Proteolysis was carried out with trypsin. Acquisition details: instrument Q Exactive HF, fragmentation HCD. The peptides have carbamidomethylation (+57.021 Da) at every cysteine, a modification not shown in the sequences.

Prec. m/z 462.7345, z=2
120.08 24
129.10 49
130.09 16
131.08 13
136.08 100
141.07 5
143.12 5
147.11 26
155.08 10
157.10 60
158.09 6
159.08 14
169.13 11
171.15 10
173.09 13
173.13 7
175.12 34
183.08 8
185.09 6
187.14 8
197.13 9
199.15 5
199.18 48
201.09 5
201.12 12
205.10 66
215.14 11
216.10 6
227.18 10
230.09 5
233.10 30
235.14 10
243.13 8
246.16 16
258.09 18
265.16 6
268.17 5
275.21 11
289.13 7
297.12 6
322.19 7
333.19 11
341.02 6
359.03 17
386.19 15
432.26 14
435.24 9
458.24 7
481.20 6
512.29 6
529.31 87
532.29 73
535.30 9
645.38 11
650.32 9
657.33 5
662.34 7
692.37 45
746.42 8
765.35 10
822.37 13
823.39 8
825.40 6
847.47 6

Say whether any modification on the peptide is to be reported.
The answer is no.

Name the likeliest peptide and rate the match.
#1 TMYPVASR: 0.99

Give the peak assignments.
136.08 is Y immonium | 175.12 is y1+ | 205.10 is a2+ | 233.10 is b2+ | 265.16 is y5++ | 268.17 is int(PVA) | 333.19 is y3+ | 432.26 is y4+ | 512.29 is y5-NH3+ | 529.31 is y5+ | 692.37 is y6+
Probable co-eluting peptide: LIEANTTIPCKK (3+), giving 147.11 is y1+ | 227.18 is b2+ | 275.21 is y2+ | 435.24 is y3+ | 532.29 is y4+ | 645.38 is y5+ | 746.42 is y6+ | 847.47 is y7+